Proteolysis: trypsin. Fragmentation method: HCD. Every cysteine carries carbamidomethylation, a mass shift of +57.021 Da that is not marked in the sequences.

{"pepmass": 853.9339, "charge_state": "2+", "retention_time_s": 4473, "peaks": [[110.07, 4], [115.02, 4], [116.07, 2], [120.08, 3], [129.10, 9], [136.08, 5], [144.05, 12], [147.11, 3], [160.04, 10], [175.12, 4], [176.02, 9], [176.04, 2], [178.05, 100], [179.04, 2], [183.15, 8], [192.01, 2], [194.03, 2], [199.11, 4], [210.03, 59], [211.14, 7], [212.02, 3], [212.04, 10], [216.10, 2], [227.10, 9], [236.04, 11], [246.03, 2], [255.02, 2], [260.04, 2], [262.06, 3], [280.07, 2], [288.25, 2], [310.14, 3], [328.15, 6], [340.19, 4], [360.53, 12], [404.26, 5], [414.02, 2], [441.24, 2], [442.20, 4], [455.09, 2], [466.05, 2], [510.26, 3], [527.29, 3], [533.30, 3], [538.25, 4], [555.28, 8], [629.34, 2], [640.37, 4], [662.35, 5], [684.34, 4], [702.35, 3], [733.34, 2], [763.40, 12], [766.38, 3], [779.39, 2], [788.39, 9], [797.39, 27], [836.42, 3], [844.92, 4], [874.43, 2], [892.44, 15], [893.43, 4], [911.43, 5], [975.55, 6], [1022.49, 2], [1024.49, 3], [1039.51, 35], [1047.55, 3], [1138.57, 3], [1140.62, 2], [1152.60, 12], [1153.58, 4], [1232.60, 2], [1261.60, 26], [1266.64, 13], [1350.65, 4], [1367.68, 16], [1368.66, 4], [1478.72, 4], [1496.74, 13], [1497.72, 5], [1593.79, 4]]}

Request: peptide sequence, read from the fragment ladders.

The precursor ion (m/z 853.9339, charge 2+) has a neutral mass of 1705.853 Da.

In the y series, reading runs from the C-terminus and begins at water plus a proton (19.018):
y1 147.11: +128.09 = K
y3 404.26: +257.15 = a gap that fits E + K, or R + T (order open)
y4 533.30: +129.04 = E
y5 662.35: +129.05 = E
y6 763.40: +101.05 = T
y7 892.44: +129.04 = E
y8 1039.51: +147.07 = F
y9 1152.60: +113.09 = L/I
y10 1266.64: +114.04 = N
y11 1367.68: +101.04 = T
y12 1496.74: +129.06 = E
y13 1593.79: +97.05 = P
Last y ion to whole peptide (MH+): 113.07 = L/I

In the b series, reading runs from the N-terminus and begins at a proton (1.007):
b2 211.14: +210.13 = a gap that fits L/I + P (order open)
b3 340.19: +129.05 = E
b4 441.24: +101.05 = T
b5 555.28: +114.04 = N

So far the sequence reads LPETNLFETEE<gap 257.15>K, with masses in place of the unread parts. Mass does not tell L from I, so L stands for either.

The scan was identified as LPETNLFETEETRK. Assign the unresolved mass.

Gap 257.15 -> TR (257.149)
The peptide's calculated mass is 1705.852 Da.

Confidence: almost certain
Assignments:
ion	m/z
immonium F	120.08
y1-H2O	129.10
y1	147.11
a2	183.15
b2	211.14
int(PET-H2O)	310.14
int(PET)	328.15
b3	340.19
y3	404.26
b4	441.24
int(PETN)	442.20
a5	527.29
y4	533.30
b5-NH3	538.25
b5	555.28
y5	662.35
y11++	684.34
int(PETNLF)	702.35
y6	763.40
y13-H2O++	788.39
y13++	797.39
precursor-H2O++	844.92
y7-H2O	874.43
y7	892.44
y8-NH3	1022.49
y8	1039.51
y9	1152.60
y10	1266.64
y11-NH3	1350.65
y11	1367.68
y12-H2O	1478.72
y12	1496.74
y13	1593.79